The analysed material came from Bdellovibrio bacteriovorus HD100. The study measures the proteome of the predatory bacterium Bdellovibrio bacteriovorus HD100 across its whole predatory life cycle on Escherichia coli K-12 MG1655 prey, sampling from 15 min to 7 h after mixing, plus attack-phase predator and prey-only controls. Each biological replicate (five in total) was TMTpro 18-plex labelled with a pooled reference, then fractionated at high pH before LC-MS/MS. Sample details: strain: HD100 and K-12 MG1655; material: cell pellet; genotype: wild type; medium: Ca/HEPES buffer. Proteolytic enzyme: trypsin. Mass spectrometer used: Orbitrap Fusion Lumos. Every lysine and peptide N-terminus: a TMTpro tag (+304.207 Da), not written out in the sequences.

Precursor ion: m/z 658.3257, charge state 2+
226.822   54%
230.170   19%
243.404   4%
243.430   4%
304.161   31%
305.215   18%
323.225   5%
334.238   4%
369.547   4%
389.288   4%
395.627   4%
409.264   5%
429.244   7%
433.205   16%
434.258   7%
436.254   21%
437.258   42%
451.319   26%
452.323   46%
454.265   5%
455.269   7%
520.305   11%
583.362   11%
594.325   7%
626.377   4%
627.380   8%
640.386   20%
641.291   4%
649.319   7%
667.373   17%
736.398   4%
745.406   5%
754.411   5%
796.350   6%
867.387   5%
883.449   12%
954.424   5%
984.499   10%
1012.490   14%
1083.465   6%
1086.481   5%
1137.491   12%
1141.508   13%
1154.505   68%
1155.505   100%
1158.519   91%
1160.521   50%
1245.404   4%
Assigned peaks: y2 = 304.16, y3 = 433.21, y6 = 796.35, y7 = 867.39, y8 = 954.42, b3 = 520.31, b4 = 667.37, b5 = 754.41, b6 = 883.45, b7 = 1012.49, b5-H2O = 736.40, a1 = 334.24, a7 = 984.50, prec-H2O++ = 649.32, cleaved tag = 305.22
Matches:
#1 GSAFSEEER (very high, 99%)
Mods: only the fixed ones
Molecular formula: C49[13C]7H87N13[15N]2O21
Mass error: -0.6 ppm
Share of listed intensity explained: 20%
From protein: NAD-dependent malic enzyme (maeA, Q6MJE4)
Residues: 29-37
Taxon: Bdellovibrio bacteriovorus
Order taken from the database: E8-R9